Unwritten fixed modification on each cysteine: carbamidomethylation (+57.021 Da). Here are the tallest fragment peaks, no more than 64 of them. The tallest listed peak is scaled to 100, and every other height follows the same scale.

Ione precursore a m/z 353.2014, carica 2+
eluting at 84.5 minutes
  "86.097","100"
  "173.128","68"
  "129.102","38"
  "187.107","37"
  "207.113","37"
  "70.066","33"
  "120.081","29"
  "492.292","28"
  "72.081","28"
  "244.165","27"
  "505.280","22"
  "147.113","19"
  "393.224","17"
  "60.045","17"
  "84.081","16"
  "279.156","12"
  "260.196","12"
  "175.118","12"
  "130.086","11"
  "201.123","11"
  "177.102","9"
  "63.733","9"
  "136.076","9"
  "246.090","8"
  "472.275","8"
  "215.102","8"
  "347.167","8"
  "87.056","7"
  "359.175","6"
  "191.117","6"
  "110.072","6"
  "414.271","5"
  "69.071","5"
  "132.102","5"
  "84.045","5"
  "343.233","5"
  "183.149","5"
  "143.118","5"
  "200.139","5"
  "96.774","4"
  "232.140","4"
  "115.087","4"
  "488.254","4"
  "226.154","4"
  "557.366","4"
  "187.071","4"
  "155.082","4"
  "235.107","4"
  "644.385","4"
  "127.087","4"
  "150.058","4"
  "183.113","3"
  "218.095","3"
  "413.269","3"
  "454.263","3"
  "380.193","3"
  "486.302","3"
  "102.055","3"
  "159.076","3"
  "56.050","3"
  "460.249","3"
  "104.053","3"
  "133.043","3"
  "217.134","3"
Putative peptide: unidentified
Neutral mass: 704.388 Da

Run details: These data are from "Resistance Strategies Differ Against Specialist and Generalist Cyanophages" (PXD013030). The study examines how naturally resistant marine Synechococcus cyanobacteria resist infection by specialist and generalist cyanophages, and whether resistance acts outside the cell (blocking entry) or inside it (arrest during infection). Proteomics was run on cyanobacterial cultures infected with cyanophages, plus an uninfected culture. Experimental condition: organism: Synechococcus; treatment: cyanophage infection. The digest was prepared with trypsin. Setup: Q Exactive, HCD.